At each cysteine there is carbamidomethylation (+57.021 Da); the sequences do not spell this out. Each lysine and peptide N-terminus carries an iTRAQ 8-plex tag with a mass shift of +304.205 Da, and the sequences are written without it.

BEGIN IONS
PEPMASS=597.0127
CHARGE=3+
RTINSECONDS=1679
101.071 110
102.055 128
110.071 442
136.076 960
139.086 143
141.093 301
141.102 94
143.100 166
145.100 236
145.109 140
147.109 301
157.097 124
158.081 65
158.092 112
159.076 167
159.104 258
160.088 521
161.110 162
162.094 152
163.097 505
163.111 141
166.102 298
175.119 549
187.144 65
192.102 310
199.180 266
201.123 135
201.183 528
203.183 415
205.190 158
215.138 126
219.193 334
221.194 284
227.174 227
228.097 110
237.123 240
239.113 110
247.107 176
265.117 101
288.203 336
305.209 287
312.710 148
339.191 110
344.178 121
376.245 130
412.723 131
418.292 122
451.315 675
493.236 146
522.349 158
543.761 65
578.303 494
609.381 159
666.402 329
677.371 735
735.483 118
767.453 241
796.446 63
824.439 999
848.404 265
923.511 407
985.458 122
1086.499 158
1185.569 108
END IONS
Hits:
  ASDVFVVTGSAK (prob. 99%)
Error: -4.5 ppm; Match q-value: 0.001; Source protein: SIMPL domain-containing protein (MAE_60140, B0JJY2); Observed mass: 1788.016 Da
Fragment matches:
m/z 451.315: y1
m/z 522.349: y2
m/z 609.381: y3
m/z 666.402: y4
m/z 767.453: y5
m/z 376.245: b1
m/z 578.303: b3
m/z 677.371: b4
m/z 824.439: b5
m/z 923.511: b6
m/z 796.446: a5
m/z 305.209: cleaved tag

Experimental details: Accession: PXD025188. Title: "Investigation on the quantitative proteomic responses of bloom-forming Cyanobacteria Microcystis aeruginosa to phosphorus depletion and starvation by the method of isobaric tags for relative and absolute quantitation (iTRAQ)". The sample material stems from Microcystis aeruginosa. Experimental condition: strain: FACHB-905; material: cells; medium: BG-11 with varied phosphorus; time: 7 days; mixed conditions: phosphorus 5.4 mg/L (2 replicates), 0.054 mg/L (3 replicates), 0 mg/L (3 replicates); fraction: SCX fraction 10. Protein digestion was performed with trypsin. MS instrument: Q Exactive HF | fragmentation: HCD.